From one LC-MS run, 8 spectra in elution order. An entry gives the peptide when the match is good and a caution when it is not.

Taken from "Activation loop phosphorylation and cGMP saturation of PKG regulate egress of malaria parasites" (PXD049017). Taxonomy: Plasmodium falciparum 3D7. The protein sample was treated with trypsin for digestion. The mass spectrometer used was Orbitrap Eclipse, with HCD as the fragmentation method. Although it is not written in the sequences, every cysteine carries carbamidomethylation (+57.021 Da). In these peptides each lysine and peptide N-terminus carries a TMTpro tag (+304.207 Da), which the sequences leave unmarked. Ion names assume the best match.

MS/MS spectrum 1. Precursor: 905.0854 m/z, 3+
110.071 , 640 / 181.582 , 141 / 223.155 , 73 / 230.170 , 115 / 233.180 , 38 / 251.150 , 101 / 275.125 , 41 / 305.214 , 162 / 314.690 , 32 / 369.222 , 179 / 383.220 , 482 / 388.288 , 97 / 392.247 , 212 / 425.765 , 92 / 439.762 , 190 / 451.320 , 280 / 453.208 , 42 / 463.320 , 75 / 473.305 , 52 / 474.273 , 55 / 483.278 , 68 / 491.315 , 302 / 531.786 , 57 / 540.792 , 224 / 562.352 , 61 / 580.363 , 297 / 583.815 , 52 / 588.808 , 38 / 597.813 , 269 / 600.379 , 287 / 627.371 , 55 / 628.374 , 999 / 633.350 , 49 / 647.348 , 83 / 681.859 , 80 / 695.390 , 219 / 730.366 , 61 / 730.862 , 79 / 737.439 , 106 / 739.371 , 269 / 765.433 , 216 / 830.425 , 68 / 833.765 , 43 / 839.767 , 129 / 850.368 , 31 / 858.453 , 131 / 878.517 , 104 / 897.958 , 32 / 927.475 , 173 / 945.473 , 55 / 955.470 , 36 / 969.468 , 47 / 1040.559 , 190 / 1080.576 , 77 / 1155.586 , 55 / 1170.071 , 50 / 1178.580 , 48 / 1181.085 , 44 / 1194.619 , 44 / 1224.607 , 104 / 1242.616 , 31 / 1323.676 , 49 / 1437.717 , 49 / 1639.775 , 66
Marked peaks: 451.320 y1 +K, 580.363 y2 +E, 695.390 y3 +D, 858.453 y4 +Y, 392.247 b1 +S, 491.315 b2 +V, 628.374 b3 +H, 314.690 b3^2, 765.433 b4 +H, 383.220 b4^2, 878.517 b5 +L, 439.762 b5^2, 483.278 b6^2 +S, 1080.576 b7 +D, 540.792 b7^2, 1194.619 b8 +N, 597.813 b8^2, 647.348 b9^2 +V, 562.352 y2-H2O, 927.475 y5-H3PO4, 1040.559 y6-H3PO4, 1155.586 y7-H3PO4, 473.305 b2-H2O, 474.273 b6-H2O^2, 531.786 b7-H2O^2, 588.808 b8-H2O^2, 681.859 b10-H3PO4^2, 739.371 b11-H3PO4^2, 463.320 a2, 600.379 a3, 737.439 a4, 223.155 internal HL-CO, 251.150 internal HL, 275.125 internal HH, 453.208 internal HLSD, 110.071 immonium H, 305.214 cleaved tag
Peptide matches:
1. SVHHLSDNVS(ph)DLS(ph)YDEK (0.99)

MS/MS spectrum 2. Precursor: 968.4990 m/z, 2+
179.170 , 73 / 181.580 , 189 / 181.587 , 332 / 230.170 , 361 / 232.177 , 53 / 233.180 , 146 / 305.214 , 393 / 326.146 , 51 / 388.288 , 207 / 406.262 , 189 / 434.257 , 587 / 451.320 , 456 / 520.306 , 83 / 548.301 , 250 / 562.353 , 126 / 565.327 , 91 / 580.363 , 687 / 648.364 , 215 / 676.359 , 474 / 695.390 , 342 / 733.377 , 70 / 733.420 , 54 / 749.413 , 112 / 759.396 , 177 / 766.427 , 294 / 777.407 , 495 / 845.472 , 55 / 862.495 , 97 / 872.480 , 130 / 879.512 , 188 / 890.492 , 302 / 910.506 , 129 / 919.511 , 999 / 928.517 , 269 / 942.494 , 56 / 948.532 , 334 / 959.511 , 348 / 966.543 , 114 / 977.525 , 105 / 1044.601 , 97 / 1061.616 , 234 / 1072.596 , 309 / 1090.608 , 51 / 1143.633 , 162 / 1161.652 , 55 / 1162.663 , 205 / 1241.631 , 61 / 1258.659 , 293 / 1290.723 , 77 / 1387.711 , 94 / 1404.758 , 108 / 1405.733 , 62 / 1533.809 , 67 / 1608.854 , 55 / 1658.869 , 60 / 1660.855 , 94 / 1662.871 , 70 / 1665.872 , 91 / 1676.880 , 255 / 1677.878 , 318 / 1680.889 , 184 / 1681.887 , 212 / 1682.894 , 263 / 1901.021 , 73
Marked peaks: 451.320 y1 +K, 580.363 y2 +E, 695.390 y3 +D, 766.427 y4 +A, 879.512 y5 +L, 434.257 b1 +E, 548.301 b2 +N, 676.359 b3 +Q, 777.407 b4 +T, 890.492 b5 +I, 562.353 y2-H2O, 948.532 y6-H3PO4, 1061.616 y7-H3PO4, 1162.663 y8-H3PO4, 1290.723 y9-H3PO4, 1404.758 y10-H3PO4, 759.396 b4-H2O, 872.480 b5-H2O, 1072.596 b7-H3PO4, 1143.633 b8-H3PO4, 1258.659 b9-H3PO4, 1387.711 b10-H3PO4, 406.262 a1, 520.306 a2, 648.364 a3, 749.413 a4, 862.495 a5, 919.511 p-H3PO4^2, 305.214 cleaved tag
Peptide matches:
1. ENQTIS(ph)LADEK (0.99)

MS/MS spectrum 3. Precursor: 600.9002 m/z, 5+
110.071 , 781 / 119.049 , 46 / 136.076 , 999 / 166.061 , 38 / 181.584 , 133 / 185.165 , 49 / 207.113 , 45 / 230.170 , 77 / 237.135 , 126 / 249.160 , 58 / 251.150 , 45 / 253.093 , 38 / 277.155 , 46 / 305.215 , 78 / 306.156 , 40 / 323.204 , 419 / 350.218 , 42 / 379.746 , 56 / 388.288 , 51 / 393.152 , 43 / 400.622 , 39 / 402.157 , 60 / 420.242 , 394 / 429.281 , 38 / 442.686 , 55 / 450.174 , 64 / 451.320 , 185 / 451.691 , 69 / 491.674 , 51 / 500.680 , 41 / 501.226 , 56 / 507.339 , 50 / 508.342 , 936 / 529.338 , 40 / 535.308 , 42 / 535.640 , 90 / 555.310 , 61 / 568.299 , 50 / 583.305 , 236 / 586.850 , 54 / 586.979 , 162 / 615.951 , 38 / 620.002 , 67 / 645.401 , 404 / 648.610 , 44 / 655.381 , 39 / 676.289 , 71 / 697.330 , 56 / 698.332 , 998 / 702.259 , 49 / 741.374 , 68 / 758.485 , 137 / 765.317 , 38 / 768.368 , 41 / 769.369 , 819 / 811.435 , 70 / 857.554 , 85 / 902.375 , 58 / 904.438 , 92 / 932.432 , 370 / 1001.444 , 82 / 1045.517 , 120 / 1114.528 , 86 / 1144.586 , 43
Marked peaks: 451.320 y1 +K, 508.342 y2 +G, 645.401 y3 +H, 323.204 y3^2, 758.485 y4 +L, 379.746 y4^2, 857.554 y5 +V, 429.281 y5^2, 529.338 y7^2 +TV, 586.850 y8^2 +D, 655.381 y9^2 +H, 420.242 b1 +D, 583.305 b2 +Y, 698.332 b3 +D, 769.369 b4 +A, 932.432 b5 +Y, 1045.517 b6 +L, 1144.586 b7 +V, 648.610 b13^3, 811.435 y12-H3PO4^2, 555.310 a2, 741.374 a4, 904.438 a5, 237.135 internal VH, 249.160 internal YL-CO, 251.150 internal LH, 253.093 internal HD, 277.155 internal YL, 350.218 internal LVH, 110.071 immonium H, 136.076 immonium Y, 305.215 cleaved tag
Peptide matches:
1. DYDAYLVHS(ph)NEHDTVVLHGK (0.98)

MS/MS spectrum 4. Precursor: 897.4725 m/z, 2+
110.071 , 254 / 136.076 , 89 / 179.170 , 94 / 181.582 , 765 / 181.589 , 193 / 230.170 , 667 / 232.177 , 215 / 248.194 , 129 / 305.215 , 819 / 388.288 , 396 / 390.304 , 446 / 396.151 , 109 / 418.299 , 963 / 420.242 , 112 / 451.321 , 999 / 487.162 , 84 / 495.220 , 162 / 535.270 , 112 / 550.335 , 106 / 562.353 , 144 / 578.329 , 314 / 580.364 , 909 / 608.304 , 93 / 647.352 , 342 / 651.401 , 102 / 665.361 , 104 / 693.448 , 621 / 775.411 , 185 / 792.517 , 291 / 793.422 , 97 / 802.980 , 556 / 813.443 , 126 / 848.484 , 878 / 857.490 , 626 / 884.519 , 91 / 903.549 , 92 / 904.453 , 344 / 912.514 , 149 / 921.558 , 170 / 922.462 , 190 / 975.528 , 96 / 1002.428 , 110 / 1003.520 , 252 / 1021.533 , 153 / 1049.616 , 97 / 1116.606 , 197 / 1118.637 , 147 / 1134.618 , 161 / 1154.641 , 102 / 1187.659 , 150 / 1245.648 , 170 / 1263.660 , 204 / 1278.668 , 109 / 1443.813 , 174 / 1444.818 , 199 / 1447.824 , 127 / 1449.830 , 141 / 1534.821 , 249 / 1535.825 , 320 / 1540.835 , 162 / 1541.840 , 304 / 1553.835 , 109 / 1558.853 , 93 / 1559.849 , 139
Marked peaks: 451.321 y1 +K, 580.364 y2 +E, 693.448 y3 +I, 792.517 y4 +V, 921.558 y5 +E, 1049.616 y6 +Q, 418.299 b1 +L, 578.329 b2 +C, 1002.428 b5 +S(ph)QE, 562.353 y2-H2O, 903.549 y5-H2O, 1118.637 y7-H3PO4, 1278.668 y8-H3PO4, 647.352 b3-H3PO4, 775.411 b4-H3PO4, 904.453 b5-H3PO4, 1003.520 b6-H3PO4, 1116.606 b7-H3PO4, 1245.648 b8-H3PO4, 390.304 a1, 550.335 a2, 848.484 p-H3PO4^2, 305.215 cleaved tag
Peptide matches:
1. LCS(ph)QEVIEK (0.99)

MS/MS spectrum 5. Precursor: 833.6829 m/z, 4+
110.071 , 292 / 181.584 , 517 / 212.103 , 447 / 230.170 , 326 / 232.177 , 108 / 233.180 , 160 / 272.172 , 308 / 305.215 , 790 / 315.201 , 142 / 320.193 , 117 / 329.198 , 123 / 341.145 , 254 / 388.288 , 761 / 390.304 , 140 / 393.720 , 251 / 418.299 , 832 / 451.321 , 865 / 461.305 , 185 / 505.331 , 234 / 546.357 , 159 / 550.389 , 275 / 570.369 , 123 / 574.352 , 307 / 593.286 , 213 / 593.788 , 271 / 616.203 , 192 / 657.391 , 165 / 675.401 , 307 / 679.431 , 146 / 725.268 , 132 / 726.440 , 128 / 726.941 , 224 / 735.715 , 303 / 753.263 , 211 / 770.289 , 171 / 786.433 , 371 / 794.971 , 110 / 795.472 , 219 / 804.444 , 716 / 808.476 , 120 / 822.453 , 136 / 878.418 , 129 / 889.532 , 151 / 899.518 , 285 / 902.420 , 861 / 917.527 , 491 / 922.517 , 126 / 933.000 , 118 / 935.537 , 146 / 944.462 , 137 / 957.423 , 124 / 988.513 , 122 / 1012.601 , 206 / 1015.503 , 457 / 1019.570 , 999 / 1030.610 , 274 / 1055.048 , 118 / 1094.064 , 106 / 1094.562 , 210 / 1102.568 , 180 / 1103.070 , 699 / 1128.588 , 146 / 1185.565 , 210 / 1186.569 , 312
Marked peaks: 451.321 y1 +K, 550.389 y2 +V, 679.431 y3 +E, 808.476 y4 +E, 922.517 y5 +N, 1019.570 y6 +P, 726.440 y7^2 +K, 794.971 y8^2 +H, 1102.568 y13^2, 418.299 b1 +L, 505.331 b2 +S, 902.420 b5 +S(ph)TE, 1015.503 b6 +L, 1128.588 b7 +I, 988.513 y11-NH3^2, 1094.064 y13-NH3^2, 574.352 b3-H3PO4, 675.401 b4-H3PO4, 804.444 b5-H3PO4, 917.527 b6-H3PO4, 1030.610 b7-H3PO4, 390.304 a1, 212.103 internal PN, 341.145 internal PNE, 570.369 internal HK, 616.203 internal PNECD, 753.263 internal PNECDH, 110.071 immonium H, 305.215 cleaved tag, 726.941 y7^2+i, 1094.562 y13-NH3^2+i
Peptide matches:
1. LSS(ph)TELIPNECDHKPNEEVK (0.80)
2. LSST(ph)ELIPNECDHKPNEEVK (0.15)

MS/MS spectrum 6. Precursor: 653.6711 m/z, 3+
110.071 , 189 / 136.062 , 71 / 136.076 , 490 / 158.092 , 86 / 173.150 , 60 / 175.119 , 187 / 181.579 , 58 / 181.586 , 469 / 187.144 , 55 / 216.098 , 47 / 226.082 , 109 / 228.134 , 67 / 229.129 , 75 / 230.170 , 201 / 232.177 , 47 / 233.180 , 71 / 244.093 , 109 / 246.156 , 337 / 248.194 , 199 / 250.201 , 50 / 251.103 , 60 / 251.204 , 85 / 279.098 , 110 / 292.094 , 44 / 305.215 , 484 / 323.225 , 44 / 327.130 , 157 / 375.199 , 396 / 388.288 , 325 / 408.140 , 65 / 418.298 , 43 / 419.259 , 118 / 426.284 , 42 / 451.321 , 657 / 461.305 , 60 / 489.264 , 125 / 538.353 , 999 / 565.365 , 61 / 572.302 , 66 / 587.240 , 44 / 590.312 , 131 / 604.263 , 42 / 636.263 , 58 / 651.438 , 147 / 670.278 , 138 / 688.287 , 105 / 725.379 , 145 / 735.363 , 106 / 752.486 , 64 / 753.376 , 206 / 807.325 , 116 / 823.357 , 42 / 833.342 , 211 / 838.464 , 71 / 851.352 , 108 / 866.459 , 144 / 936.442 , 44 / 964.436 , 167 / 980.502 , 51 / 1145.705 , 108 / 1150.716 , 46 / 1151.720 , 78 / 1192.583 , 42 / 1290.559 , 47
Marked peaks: 451.321 y1 +K, 538.353 y2 +S, 651.438 y3 +I, 752.486 y4 +T, 587.240 b2 +S(ph)D, 688.287 b3 +T, 851.352 b4 +Y, 964.436 b5 +I, 489.264 b2-H3PO4, 590.312 b3-H3PO4, 670.278 b3-H2O, 753.376 b4-H3PO4, 833.342 b4-H2O, 866.459 b5-H3PO4, 980.502 b6-H3PO4, 1290.559 b8-H2O, 823.357 a4, 936.442 a5, 216.098 internal NE-CO, 226.082 internal NE-H2O, 228.134 internal IN, 244.093 internal NE, 136.076 immonium Y, 305.215 cleaved tag
Peptide matches:
1. S(ph)DTYINETISK (0.99)

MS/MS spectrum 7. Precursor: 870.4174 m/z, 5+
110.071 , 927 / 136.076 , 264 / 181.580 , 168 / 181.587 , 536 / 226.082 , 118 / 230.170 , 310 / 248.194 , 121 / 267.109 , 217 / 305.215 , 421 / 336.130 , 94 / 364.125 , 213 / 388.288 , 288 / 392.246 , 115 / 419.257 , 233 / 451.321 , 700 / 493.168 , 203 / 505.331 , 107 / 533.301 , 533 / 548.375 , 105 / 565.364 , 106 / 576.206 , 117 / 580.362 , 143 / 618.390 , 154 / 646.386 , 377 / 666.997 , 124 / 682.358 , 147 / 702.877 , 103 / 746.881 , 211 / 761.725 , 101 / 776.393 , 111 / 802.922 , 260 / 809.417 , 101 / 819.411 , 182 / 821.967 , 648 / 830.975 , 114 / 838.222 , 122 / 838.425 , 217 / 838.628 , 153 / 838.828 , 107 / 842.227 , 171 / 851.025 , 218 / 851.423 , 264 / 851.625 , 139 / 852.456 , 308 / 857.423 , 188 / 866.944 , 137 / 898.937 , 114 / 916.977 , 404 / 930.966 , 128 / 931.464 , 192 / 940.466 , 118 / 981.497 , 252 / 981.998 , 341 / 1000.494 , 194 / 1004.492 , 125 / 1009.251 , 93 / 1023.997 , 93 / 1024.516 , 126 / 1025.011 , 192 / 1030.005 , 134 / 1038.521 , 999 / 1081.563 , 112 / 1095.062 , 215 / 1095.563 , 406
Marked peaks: 451.321 y1 +K, 580.362 y2 +E, 419.257 b1 +N, 533.301 b2 +N, 646.386 b3 +I, 802.922 b11^2, 852.456 b12^2 +V, 916.977 b13^2 +E, 981.497 b14^2 +E, 1038.521 b15^2 +N, 1095.062 b16^2 +I, 809.417 y4-H3PO4, 1030.005 b15-NH3^2, 618.390 a3, 267.109 internal HE, 110.071 immonium H, 136.076 immonium Y, 305.215 cleaved tag, 981.998 b14^2+i, 1095.563 b16^2+i
Peptide matches:
1. NNIPQGYRDELVEENIHENVDM(ox)LQNRCS(ph)EK (0.90)

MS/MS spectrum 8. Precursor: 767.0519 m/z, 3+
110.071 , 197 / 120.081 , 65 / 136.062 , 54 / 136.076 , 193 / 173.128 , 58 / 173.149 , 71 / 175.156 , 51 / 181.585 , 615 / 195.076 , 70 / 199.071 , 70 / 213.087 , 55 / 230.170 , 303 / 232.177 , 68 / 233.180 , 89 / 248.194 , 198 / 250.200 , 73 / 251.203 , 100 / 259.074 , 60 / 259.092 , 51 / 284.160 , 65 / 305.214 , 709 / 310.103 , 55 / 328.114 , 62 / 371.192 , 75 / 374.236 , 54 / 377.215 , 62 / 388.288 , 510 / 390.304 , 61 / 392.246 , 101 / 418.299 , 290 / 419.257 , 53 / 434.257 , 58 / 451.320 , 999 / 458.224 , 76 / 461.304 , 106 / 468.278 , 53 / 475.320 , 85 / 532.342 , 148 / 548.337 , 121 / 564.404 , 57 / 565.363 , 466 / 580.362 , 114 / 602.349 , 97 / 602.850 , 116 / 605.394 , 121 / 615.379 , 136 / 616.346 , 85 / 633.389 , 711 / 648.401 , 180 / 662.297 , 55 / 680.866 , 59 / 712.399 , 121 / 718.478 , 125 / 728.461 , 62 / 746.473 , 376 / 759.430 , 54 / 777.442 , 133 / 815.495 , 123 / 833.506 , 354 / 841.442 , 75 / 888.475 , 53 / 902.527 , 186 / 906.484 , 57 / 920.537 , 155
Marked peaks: 451.320 y1 +K, 565.363 y2 +N, 712.399 y3 +M(ox), 841.442 y4 +E, 418.299 b1 +L, 475.320 b2 +G, 532.342 b3 +G, 633.389 b4 +T, 746.473 b5 +I, 833.506 b6 +S, 920.537 b7 +S, 548.337 y2-NH3, 648.401 y3-CH4SO, 777.442 y4-CH4SO, 906.484 y5-CH4SO, 615.379 b4-H2O, 728.461 b5-H2O, 815.495 b6-H2O, 902.527 b7-H2O, 390.304 a1, 605.394 a4, 718.478 a5, 259.092 internal EE, 305.214 cleaved tag
Peptide matches:
1. LGGTISSIS(ph)EEEM(ox)NK (0.98)